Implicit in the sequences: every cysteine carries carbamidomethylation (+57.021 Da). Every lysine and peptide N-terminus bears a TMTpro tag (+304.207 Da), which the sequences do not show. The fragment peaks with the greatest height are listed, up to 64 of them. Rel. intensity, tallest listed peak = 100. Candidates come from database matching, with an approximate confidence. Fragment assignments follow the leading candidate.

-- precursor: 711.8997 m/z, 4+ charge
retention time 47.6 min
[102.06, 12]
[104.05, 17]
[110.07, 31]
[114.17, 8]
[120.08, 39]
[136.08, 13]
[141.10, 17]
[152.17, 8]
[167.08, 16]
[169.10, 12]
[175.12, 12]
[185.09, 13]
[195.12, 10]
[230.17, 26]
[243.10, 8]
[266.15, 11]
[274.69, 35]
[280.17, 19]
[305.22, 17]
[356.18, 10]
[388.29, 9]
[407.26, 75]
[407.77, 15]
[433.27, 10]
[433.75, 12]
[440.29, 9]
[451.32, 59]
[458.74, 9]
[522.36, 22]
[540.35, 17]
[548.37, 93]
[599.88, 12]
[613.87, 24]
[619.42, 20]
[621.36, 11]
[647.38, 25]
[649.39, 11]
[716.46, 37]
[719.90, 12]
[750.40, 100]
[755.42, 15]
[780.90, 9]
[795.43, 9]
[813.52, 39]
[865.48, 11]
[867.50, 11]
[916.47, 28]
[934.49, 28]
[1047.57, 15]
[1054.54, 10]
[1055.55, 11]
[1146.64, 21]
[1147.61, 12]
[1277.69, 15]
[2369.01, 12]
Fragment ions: {"451.32": "y1 +K", "548.37": "y2 +P", "274.69": "y2^2+", "619.42": "y3 +A", "716.46": "y4 +P", "813.52": "y5 +P", "407.26": "y5^2+", "433.27": "b1 +Q", "621.36": "b3 +ST", "750.40": "b4 +E", "934.49": "b6 +PS", "1047.57": "b7 +I", "1146.64": "b8 +V", "1277.69": "b9 +M", "916.47": "b6-18", "141.10": "int(PA-28)", "167.08": "int(PS-18)", "169.10": "int(PA)", "185.09": "int(PS)", "195.12": "int(PP)", "266.15": "int(PPA)", "102.06": "imm(E)", "104.05": "imm(M)", "305.22": "whole tag"}
Best match: QSTEPSIVMPSIGLSAEPPAPK
Certainty: 0.99
Precursor mass error: +3.4 ppm
Explained intensity: 61%
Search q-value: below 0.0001
From protein: Microtubule-associated protein 2 (Map2, P20357)
Location: 237-258
Species: Mus musculus

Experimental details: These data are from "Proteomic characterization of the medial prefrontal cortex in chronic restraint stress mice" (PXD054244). Taxon: Mus musculus. The sample: material: medial prefrontal cortex. Protease used: trypsin. Data acquired on Orbitrap Fusion Lumos.